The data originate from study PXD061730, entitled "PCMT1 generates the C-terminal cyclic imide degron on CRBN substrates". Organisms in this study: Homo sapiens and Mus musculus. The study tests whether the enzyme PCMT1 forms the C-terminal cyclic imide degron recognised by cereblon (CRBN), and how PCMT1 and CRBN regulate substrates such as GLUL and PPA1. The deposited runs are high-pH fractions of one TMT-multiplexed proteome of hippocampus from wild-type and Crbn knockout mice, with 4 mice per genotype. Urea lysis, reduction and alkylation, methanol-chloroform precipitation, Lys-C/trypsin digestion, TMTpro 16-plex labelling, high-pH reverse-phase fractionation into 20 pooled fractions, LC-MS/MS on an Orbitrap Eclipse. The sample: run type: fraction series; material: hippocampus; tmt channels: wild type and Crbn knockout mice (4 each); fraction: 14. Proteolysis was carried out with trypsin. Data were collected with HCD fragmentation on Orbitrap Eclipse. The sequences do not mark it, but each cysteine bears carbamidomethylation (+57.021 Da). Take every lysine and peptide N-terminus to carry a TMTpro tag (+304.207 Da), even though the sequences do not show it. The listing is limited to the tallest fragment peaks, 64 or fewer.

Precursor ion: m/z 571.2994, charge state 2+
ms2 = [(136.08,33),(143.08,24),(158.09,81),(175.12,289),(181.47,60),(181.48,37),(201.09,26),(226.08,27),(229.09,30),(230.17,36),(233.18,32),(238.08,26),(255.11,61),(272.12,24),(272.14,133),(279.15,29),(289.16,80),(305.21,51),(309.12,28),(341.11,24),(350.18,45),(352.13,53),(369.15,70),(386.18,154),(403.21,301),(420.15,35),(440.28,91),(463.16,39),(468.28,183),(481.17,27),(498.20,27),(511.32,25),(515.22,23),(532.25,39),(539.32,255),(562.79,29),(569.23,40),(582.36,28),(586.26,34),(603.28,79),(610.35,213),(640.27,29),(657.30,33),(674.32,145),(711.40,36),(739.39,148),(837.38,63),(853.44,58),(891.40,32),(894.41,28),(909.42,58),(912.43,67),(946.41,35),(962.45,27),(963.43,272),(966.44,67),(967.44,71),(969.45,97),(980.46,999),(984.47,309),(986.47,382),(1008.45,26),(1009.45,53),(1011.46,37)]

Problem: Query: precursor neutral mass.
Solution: Computed: 1140.584 Da. Method: (m/z − 1.00728) × 2.

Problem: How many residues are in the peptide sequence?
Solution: Peptide length = 7 residues.

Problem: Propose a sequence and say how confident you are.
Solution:
* YAAENNR (prob. 99%)

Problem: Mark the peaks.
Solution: y1 (175.12); y2 (289.16); y3 (403.21); y4 (532.25); y5 (603.28); y6 (674.32); b1 (468.28); b2 (539.32); b3 (610.35); b4 (739.39); b5 (853.44); y1-17 (158.09); y2-17 (272.14); y3-17 (386.18); y4-17 (515.22); y5-17 (586.26); y6-17 (657.30); a1 (440.28); a2 (511.32); a3 (582.36); a4 (711.40); precursor-17^2 (562.79); int(AA) (143.08); int(AE) (201.09); int(NN) (229.09); int(AAE) (272.12); imm. Y (136.08); intact tag (305.21)

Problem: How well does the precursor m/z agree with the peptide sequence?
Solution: Against the calculated m/z of 571.2997, the error is -0.5 ppm.